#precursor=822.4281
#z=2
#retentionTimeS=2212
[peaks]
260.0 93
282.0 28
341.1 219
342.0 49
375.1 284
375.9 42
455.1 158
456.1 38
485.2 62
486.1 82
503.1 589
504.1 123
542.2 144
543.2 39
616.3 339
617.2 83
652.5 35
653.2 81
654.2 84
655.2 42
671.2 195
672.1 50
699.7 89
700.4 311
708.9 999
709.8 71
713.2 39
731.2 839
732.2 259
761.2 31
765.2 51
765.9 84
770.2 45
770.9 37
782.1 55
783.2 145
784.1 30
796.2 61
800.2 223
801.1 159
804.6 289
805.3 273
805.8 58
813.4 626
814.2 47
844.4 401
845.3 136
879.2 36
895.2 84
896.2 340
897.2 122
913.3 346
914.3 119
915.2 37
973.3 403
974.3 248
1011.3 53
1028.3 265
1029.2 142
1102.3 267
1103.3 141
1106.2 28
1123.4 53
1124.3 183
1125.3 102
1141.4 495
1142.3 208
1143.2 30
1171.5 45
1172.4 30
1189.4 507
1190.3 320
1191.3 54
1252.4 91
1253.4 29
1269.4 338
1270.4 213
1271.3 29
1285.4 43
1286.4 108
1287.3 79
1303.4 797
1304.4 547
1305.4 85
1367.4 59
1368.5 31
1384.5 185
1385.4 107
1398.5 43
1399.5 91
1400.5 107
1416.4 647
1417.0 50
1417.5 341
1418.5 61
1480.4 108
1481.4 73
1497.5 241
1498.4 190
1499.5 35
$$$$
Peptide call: NILNSEELDIQDLK - high
Modifications: none
Molecular formula: C70H118N18O27
Theoretical neutral mass: 1642.8414 Da
Precursor error: +0.2 ppm
Backbone bonds with an ion: 13 of 13
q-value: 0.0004
Source protein: Apolipoprotein B-100 (APOB, P04114)
Protein positions: 599-612
Measured neutral mass: 1642.842 Da
Peptide ends: one end was not made by the enzyme
Fragment annotation: 260.0 (y2+); 341.1 (b3+); 375.1 (y3+); 375.9 (y3+ isotope); 455.1 (b4+); 456.1 (b4+ isotope); 485.2 (y4-H2O+); 486.1 (y4-NH3+); 503.1 (y4+); 504.1 (y4+ isotope); 542.2 (b5+); 543.2 (b5+ isotope); 616.3 (y5+); 617.2 (y5+ isotope); 653.2 (b6-H2O+); 654.2 (b6-NH3+); 655.2 (b6-NH3+ isotope); 671.2 (b6+); 672.1 (b6+ isotope); 699.7 (y12-H2O++); 708.9 (y12++); 713.2 (y6-H2O+); 731.2 (y6+); 732.2 (y6+ isotope); 765.2 (y13++); 782.1 (b7-H2O+); 783.2 (b7-NH3+); 784.1 (b7-NH3+ isotope); 800.2 (b7+); 813.4 (precursor-H2O++); 844.4 (y7+); 845.3 (y7+ isotope); 895.2 (b8-H2O+); 896.2 (b8-NH3+); 897.2 (b8-NH3+ isotope); 913.3 (b8+); 914.3 (b8+ isotope); 973.3 (y8+); 974.3 (y8+ isotope); 1011.3 (b9-NH3+); 1028.3 (b9+); 1029.2 (b9+ isotope); 1102.3 (y9+); 1103.3 (y9+ isotope); 1123.4 (b10-H2O+); 1124.3 (b10-NH3+); 1125.3 (b10-NH3+ isotope); 1141.4 (b10+); 1142.3 (b10+ isotope); 1171.5 (y10-H2O+); 1189.4 (y10+); 1190.3 (y10+ isotope); 1252.4 (b11-NH3+); 1253.4 (b11-NH3+ isotope); 1269.4 (b11+); 1270.4 (b11+ isotope); 1285.4 (y11-H2O+); 1286.4 (y11-NH3+); 1287.3 (y11-NH3+ isotope); 1303.4 (y11+); 1304.4 (y11+ isotope); 1367.4 (b12-NH3+); 1368.5 (b12-NH3+ isotope); 1384.5 (b12+); 1385.4 (b12+ isotope); 1398.5 (y12-H2O+); 1416.4 (y12+); 1497.5 (b13+); 1498.4 (b13+ isotope)

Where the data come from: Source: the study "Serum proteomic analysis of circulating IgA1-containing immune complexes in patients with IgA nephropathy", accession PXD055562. Taxonomy: Homo sapiens. The enzyme used for digestion was trypsin. Measured on LTQ Orbitrap Velos. Expect fragment mass errors of up to 0.5 m/z.